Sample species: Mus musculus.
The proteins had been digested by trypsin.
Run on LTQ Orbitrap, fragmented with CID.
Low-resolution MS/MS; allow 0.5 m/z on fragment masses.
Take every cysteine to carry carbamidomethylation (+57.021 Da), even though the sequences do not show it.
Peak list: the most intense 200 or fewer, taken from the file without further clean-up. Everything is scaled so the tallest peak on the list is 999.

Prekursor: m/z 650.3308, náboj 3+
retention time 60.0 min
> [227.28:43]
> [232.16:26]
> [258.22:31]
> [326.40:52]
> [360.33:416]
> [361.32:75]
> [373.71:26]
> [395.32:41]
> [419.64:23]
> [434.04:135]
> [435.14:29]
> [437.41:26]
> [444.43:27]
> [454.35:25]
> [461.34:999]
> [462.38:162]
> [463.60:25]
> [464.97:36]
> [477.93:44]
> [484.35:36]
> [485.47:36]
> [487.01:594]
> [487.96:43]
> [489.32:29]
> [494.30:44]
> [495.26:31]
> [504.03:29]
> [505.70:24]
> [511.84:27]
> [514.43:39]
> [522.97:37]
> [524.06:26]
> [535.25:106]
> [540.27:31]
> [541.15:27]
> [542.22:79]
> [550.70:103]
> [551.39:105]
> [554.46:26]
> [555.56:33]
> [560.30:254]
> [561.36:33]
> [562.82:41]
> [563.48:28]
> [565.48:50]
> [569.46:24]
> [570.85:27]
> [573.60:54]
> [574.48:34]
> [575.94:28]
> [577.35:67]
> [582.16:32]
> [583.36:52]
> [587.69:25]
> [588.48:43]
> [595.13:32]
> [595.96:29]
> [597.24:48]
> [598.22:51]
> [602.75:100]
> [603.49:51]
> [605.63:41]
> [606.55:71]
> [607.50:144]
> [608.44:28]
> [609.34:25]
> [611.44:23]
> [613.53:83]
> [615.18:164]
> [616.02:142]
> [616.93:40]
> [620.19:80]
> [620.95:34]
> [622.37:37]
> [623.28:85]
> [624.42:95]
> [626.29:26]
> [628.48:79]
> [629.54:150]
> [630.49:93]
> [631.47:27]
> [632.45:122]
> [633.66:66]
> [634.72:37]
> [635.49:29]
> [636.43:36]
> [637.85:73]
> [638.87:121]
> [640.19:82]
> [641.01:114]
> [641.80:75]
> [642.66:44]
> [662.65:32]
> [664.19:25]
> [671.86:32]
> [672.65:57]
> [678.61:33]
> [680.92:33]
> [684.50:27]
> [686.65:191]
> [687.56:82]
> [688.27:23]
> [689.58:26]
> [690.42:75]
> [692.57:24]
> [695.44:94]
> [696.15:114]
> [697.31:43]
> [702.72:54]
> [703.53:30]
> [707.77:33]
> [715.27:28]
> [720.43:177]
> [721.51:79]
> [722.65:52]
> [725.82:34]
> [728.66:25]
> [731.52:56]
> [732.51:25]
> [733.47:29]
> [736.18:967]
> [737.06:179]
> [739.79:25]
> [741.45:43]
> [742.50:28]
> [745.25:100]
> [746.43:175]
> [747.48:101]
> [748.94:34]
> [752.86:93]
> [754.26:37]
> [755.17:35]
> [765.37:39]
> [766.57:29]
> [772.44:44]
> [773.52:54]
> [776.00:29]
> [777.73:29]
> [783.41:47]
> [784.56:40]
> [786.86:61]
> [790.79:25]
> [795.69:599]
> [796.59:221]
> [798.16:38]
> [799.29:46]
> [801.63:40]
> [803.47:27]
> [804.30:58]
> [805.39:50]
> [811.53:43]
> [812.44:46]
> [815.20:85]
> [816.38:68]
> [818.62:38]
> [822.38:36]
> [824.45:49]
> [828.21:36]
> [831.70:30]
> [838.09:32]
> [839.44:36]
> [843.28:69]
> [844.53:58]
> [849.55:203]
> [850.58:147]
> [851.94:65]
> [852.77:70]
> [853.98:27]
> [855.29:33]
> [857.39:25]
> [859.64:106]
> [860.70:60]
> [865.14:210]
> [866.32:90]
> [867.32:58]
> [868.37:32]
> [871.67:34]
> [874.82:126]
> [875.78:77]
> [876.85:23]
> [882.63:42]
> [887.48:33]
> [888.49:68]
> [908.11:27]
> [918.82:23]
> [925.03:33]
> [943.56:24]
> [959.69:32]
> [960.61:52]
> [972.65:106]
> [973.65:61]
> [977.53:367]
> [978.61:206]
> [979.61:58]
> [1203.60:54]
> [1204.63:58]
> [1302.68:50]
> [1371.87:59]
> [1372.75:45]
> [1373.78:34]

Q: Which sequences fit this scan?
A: FVSCLLEQPEVSVTGAGR
Confidence: confident

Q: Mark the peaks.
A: y5 (461.34); b13-H2O^2 (736.18); b14^2 (795.69); y10^2 (487.01); y4 (360.33); b8 (977.53); y6 (560.30); b8 isotope (978.61); b7 (849.55); b12-H2O^2 (686.65); b6 (720.43); y8 (746.43); y12^2 (615.18); y5 isotope (462.38); b5 (607.50); y10 (972.65); b16^2 (859.64); y11^2 (550.70); y8 isotope (747.48); b13^2 (745.25); b10^2 (602.75); b12^2 (695.44); b15-H2O^2 (815.20); b6 isotope (721.51); y4 isotope (361.32); y10 isotope (973.65); b10 (1203.60); b11 (1302.68); b4 (494.30); y6 isotope (561.36); b5 isotope (608.44); y2 (232.16)